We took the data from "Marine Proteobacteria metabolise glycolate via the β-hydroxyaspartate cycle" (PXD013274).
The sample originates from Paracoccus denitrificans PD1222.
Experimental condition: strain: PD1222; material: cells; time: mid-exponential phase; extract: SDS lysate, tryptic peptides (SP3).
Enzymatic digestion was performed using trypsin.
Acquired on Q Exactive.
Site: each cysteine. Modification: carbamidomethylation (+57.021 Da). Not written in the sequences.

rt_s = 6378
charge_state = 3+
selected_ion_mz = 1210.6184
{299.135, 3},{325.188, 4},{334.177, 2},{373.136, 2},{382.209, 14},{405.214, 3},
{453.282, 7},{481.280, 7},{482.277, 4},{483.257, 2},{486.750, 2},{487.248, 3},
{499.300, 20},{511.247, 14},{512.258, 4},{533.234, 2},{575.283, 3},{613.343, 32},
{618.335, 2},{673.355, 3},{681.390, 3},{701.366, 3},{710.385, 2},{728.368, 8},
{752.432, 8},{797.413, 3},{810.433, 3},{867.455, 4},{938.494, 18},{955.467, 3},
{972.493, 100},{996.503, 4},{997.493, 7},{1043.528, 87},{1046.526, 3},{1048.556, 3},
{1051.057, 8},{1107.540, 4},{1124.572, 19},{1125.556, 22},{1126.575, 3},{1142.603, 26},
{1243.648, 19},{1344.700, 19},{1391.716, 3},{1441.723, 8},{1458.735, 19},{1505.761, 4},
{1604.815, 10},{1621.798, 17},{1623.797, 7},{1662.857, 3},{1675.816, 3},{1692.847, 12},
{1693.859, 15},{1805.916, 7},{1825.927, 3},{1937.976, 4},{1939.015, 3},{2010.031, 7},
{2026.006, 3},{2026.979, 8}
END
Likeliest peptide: ADPNLKLDEQPGLNVGYLAYNTTVAPFDNPQVR (0.99)
PTMs: none; Chemical formula: C162H249N43O52; Error: +4.7 ppm; Share of listed intensity explained: 80%; Cleavages seen: 20 of 32; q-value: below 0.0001; Order taken from the database: A1-L5, K6-L7, P11-L13, G16-Y17, P26-F27, P30-R33
Annotated peaks: 972.493 is y8; 1043.528 is y9; 613.343 is y5; 1142.603 is y10; 499.300 is y4; 1458.735 is y13; 1124.572 is b10; 1344.700 is y12; 1243.648 is y11; 1621.798 is y14; 1693.859 is y15 isotope; 382.209 is internal-PGLN; 511.247 is b5; 1692.847 is y15; 1604.815 is b15; 728.368 is y6; 1441.723 is y13-NH3; 752.432 is b7; 453.282 is internal-PNLK; 481.280 is internal-PGLNV; 1805.916 is y16; 996.503 is b9; 325.188 is internal-PNL; 867.455 is b8; 1505.761 is b14; 1107.540 is b10-NH3; 482.277 is y4-NH3; 1391.716 is b13; 1675.816 is y15-NH3; 681.390 is internal-PNLKLD; 955.467 is y8-NH3; 2026.006 is y18; 405.214 is internal-GYLA; 483.257 is a5; 486.750 is y8++; 373.136 is internal-DEQ; 334.177 is internal-GYL